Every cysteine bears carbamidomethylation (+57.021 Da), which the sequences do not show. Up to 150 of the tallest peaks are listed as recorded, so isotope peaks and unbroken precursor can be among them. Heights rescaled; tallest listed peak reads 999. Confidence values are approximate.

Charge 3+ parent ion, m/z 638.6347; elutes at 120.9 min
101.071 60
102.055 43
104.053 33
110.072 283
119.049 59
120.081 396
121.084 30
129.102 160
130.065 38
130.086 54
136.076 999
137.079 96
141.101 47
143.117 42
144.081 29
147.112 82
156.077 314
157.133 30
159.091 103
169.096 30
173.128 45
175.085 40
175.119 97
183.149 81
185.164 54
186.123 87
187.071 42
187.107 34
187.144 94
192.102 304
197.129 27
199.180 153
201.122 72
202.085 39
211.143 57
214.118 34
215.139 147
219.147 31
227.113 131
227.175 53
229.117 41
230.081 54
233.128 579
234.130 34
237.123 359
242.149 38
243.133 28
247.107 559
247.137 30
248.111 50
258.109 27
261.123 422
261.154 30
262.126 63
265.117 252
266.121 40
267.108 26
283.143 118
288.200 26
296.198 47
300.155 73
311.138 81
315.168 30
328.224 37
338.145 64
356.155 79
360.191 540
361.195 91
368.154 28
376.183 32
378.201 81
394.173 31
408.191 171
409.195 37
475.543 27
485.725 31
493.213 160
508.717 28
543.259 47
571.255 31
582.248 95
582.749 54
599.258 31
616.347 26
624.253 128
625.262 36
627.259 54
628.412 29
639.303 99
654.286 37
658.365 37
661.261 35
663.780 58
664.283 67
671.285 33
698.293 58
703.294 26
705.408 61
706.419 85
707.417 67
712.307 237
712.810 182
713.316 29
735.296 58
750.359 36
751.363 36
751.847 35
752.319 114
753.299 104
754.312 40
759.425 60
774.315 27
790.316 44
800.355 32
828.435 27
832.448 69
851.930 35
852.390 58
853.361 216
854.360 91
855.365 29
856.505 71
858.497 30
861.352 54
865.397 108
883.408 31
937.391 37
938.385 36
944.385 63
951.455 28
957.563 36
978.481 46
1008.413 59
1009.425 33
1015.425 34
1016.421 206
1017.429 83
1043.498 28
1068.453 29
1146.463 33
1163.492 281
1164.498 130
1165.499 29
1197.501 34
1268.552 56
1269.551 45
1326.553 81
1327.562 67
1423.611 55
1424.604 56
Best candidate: YTLLPYFYTQMHEAH
Chance of being right: 0.99
Not ruled out: none in contention
Elemental formula: C91H124N20O24S; Share of listed intensity explained: 68%; Cleavages seen: 13 of 14; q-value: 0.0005; From protein: Sucrase-isomaltase, intestinal (Sis, F8VQM5); Residues: 1578-1592; Organism: Mus musculus; Neutral mass: 1912.882 Da; Residues the ladder does not order: Y1-T2
Ion assignments: 136.076 immonium Y | 233.128 int PY-CO | 247.107 y4++ | 360.191 b3-H2O | 261.123 int PY | 120.081 immonium F | 237.123 a2 | 156.077 y1 | 110.072 immonium H | 1163.492 y9 | 265.117 b2 | 712.307 y11++ | 853.361 y7 | 1016.421 y8 | 712.810 y11++ iso1 | 408.191 int PYF | 493.213 y4 | 199.180 int LL-CO | 215.139 int TL | 227.113 y2 | 1164.498 y9 iso1 | 624.253 y5 | 283.143 int YF-CO | 752.319 y6 | 137.079 immonium Y iso1 | 582.248 y9++ | 187.144 int TL-CO | 361.195 b3-H2O iso1 | 854.360 y7 iso1 | 1017.429 y8 iso1 | 183.149 int LP-CO | 311.138 int YF | 1326.553 y10 | 378.201 b3 | 356.155 y3 | 1327.562 y10 iso1 | 664.283 y10++ iso1 | 338.145 y3-H2O | 262.126 int PY iso1 | 101.071 immonium Q | 663.780 y10++ | 211.143 int LP | 1424.604 y11 iso1 | 1423.611 y11 | 582.749 y9++ iso1 | 227.175 int LL | 102.055 immonium E | 266.121 b2 iso1 | 328.224 int TLL | 409.195 int PYF iso1 | 625.262 y5 iso1 | 234.130 int PY-CO iso1 | 104.053 immonium M | 1146.463 y9-NH3 | 800.355 int PYFYTQ | 571.255 int PYFY | 121.084 immonium F iso1 | 855.365 y7 iso2 | 1165.499 y9 iso2 | 713.316 y11++ iso2 | 508.717 y8++ | 197.129 int TL-H2O | 267.108 int HE | 703.294 y11-H2O++

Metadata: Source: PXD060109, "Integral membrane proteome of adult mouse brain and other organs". Species sampled: Mus musculus. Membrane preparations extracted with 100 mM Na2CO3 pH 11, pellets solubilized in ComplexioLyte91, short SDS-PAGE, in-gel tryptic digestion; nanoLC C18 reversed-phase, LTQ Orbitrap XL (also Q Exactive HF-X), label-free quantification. Proteins were proteolysed with trypsin.